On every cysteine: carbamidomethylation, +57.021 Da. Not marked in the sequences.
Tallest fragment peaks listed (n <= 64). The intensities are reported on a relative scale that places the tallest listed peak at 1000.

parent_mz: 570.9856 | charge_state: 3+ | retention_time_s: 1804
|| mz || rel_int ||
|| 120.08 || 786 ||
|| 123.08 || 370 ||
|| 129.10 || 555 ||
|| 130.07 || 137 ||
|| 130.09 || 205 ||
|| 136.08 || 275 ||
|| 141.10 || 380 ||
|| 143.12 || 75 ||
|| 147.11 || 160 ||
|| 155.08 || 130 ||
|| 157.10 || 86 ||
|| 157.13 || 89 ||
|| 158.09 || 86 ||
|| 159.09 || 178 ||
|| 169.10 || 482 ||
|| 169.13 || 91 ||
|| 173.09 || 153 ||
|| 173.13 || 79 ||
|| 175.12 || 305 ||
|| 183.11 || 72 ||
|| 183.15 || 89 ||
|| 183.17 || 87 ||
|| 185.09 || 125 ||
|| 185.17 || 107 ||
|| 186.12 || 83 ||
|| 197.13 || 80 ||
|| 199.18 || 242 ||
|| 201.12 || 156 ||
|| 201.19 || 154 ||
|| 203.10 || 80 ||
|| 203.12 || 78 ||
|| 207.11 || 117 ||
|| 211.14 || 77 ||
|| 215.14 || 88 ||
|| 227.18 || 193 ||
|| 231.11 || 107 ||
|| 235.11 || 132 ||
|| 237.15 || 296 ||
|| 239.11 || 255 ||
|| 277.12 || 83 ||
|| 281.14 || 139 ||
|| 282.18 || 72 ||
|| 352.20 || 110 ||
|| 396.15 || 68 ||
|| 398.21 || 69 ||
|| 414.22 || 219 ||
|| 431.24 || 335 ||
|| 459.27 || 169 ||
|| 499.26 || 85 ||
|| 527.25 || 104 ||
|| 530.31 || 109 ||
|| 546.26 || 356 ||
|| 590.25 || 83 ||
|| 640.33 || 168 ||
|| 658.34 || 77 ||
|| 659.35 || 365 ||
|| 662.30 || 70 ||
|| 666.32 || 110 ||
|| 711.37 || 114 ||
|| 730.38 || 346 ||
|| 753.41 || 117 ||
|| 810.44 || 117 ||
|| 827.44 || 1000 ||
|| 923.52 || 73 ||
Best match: LLEGTSGIIPAIDQAGR
Assignment confidence: 0.99
Modifications: none
Chemical formula: C74H127N21O25
Monoisotopic mass: 1709.9312 Da
Precursor mass error: +2.2 ppm
Share of listed intensity explained: 33%
Cleavages seen: 8 of 16
From protein: Transporter (NITMOv2_1616, A0A0K2GAS0)
Position in protein: 63-79
Order not shown by the fragments: E3-G7, Q14-G16
Fragment annotation:
m/z 158.09: y1-NH3
m/z 175.12: y1
m/z 199.18: a2
m/z 227.18: b2
m/z 282.18: internal IPA
m/z 414.22: y8^2+
m/z 431.24: y4
m/z 546.26: y5
m/z 640.33: b7-H2O
m/z 658.34: b7
m/z 659.35: y6
m/z 730.38: y7
m/z 753.41: b8-H2O
m/z 827.44: y8

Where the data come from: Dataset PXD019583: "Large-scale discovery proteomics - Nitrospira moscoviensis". Sample: Nitrospira moscoviensis. Conditions of this sample: strain: M-1; genome: NZ_CP011801.1; material: cells; medium: NOB mineral salts medium with nitrite; setting: membrane bioreactor, steady state; extract: membrane protein fraction (DDM solubilised). Digestion: trypsin. The data come from Q Exactive.